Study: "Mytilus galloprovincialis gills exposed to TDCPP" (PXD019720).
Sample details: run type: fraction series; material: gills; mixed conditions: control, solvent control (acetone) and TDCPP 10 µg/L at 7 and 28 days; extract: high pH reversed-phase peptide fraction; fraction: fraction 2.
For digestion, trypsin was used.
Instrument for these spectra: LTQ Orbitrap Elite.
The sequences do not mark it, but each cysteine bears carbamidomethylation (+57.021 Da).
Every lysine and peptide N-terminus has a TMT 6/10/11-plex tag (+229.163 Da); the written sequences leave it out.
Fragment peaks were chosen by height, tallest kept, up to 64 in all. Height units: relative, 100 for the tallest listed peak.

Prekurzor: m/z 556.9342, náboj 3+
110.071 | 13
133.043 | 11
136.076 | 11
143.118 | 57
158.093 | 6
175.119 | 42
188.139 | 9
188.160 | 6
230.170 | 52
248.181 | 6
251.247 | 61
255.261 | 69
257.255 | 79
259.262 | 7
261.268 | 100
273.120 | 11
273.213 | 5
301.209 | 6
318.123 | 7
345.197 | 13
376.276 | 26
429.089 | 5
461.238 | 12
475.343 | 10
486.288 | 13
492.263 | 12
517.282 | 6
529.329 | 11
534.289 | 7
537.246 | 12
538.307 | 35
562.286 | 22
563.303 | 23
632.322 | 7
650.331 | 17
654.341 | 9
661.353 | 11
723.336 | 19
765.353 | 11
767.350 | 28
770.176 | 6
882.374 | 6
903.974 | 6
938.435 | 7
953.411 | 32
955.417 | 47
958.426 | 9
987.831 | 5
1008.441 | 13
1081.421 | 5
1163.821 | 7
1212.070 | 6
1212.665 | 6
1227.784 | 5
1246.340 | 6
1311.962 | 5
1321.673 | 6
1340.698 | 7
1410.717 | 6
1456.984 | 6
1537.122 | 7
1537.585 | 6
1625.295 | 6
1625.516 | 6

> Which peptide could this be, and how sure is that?
ACTVNEDITTCR, 99%

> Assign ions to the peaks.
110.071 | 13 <?>
133.043 | 11 <imm. C(cam)>
136.076 | 11 <?>
143.118 | 57 <?>
158.093 | 6 <y1-NH3>
175.119 | 42 <y1>
188.139 | 9 <?>
188.160 | 6 <?>
230.170 | 52 <whole tag>
248.181 | 6 <?>
251.247 | 61 <?>
255.261 | 69 <?>
257.255 | 79 <?>
259.262 | 7 <?>
261.268 | 100 <?>
273.120 | 11 <?>
273.213 | 5 <a1>
301.209 | 6 <b1>
318.123 | 7 <y2-NH3>
345.197 | 13 <?>
376.276 | 26 <?>
429.089 | 5 <?>
461.238 | 12 <b2>
475.343 | 10 <?>
486.288 | 13 <?>
492.263 | 12 <?>
517.282 | 6 <?>
529.329 | 11 <?>
534.289 | 7 <a3>
537.246 | 12 <y4>
538.307 | 35 <?>
562.286 | 22 <b3>
563.303 | 23 <?>
632.322 | 7 <y5-H2O>
650.331 | 17 <y5>
654.341 | 9 <?>
661.353 | 11 <b4>
723.336 | 19 <?>
765.353 | 11 <y6>
767.350 | 28 <?>
770.176 | 6 <?>
882.374 | 6 <?>
903.974 | 6 <?>
938.435 | 7 <?>
953.411 | 32 <?>
955.417 | 47 <?>
958.426 | 9 <?>
987.831 | 5 <?>
1008.441 | 13 <y8>
1081.421 | 5 <?>
1163.821 | 7 <?>
1212.070 | 6 <?>
1212.665 | 6 <?>
1227.784 | 5 <?>
1246.340 | 6 <?>
1311.962 | 5 <?>
1321.673 | 6 <?>
1340.698 | 7 <?>
1410.717 | 6 <?>
1456.984 | 6 <?>
1537.122 | 7 <?>
1537.585 | 6 <?>
1625.295 | 6 <?>
1625.516 | 6 <?>